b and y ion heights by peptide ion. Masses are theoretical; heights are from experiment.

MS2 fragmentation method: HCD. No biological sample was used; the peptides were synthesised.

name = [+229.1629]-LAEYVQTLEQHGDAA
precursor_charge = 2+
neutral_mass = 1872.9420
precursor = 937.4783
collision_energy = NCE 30
#mass|height|ion
161.092|2|y2
343.254|20|b1
414.291|9|b2
470.199|59|y5
543.334|26|b3
598.258|8|y6
706.397|26|b4
727.301|10|y7
771.412|29|b11²⁺
799.922|28|b12²⁺
805.466|34|b5
840.385|8|y8
857.436|100|b13²⁺
892.954|55|b14²⁺
933.524|30|b6
941.432|4|y9
1034.572|24|b7
1147.656|15|b8
1276.699|36|b9
1404.757|29|b10
1460.665|3|y13
1531.702|4|y14
$$$$

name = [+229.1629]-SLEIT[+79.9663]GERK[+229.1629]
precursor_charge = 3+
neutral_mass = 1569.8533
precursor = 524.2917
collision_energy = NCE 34
#mass|height|ion
266.692|26|y2²⁺
317.202|13|b1
331.213|2|y3²⁺
359.724|98|y4²⁺
376.276|42|y1
430.286|15|b2
559.329|100|b3
672.413|14|b4
$$$$

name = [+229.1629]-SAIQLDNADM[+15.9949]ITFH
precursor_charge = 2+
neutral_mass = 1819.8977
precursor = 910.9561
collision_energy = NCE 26
#mass|height|ion
156.077|100|y1
303.145|53|y2
317.202|7|b1
388.239|11|b2
404.193|45|y3
501.323|27|b3
517.277|7|y4
629.382|24|b4
664.312|19|y5
742.466|22|b5
779.339|3|y6
857.493|42|b6
964.419|12|y8
971.536|11|b7
1042.573|14|b8
1079.446|5|y9
1157.600|35|b9
1192.530|3|y10
1304.635|15|b10
1320.589|3|y11
1417.719|14|b11
1504.710|2|y13
1518.767|13|b12
1665.836|10|b13
$$$$

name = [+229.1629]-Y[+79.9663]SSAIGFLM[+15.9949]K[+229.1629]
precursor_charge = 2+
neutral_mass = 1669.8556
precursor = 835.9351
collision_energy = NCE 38
#mass|height|ion
376.276|100|y1
473.200|43|b1
523.311|8|y2
560.232|20|b2
636.395|9|y3
647.264|21|b3
718.301|60|b4
783.464|5|y4
831.385|63|b5
840.485|19|y5
888.407|26|b6
953.569|4|y6
1035.475|39|b7
1148.559|25|b8
$$$$